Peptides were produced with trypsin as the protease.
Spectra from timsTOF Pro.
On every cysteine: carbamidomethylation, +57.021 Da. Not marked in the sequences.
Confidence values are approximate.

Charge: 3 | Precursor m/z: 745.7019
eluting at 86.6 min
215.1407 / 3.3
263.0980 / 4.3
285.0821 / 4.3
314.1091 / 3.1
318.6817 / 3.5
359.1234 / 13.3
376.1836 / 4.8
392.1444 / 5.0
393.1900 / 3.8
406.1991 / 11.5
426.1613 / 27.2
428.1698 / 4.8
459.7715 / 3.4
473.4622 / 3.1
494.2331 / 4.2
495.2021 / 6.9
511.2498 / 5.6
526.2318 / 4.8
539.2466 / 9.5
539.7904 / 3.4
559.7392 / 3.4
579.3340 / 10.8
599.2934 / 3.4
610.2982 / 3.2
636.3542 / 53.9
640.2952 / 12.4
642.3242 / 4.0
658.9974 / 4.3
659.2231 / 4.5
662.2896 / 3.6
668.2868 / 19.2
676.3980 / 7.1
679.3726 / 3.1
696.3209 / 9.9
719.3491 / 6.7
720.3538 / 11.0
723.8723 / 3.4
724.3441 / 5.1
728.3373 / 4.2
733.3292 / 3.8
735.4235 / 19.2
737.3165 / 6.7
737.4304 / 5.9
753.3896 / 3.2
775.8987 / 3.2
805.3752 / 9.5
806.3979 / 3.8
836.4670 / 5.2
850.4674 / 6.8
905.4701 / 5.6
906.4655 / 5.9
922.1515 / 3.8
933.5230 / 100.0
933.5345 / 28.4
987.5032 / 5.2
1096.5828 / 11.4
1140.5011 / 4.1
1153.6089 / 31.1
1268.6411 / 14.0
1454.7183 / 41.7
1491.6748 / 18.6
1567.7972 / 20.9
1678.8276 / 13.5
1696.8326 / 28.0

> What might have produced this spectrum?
{"FDYLEIWDGYPTVGPHIGR": "99%"}

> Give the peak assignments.
263.0980: b2, 318.6817: y6²⁺, 406.1991: int(YLE), 426.1613: b3, 511.2498: a4, 539.2466: b4, 539.7904: y10-H2O²⁺, 579.3340: y5, 636.3542: y6, 640.2952: a5, 668.2868: b5, 719.3491: y13-NH3²⁺, 735.4235: y7, 775.8987: y14-NH3²⁺, 836.4670: y8, 905.4701: y16²⁺, 933.5230: y9, 1096.5828: y10, 1153.6089: y11, 1268.6411: y12, 1454.7183: y13, 1567.7972: y14, 1678.8276: y15-H2O, 1696.8326: y15

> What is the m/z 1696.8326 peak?
That's y15 at m/z 1696.8326, in other words the last 15 residues (EIWDGYPTVGPHIGR), charge 1+.

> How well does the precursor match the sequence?
A theoretical m/z of 745.7005 puts the error at +1.9 ppm.

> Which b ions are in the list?
b2, b3, b4 and b5.

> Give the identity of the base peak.
Peak at m/z 933.5230, assigned y9: the last 9 residues (PTVGPHIGR), charge 1+.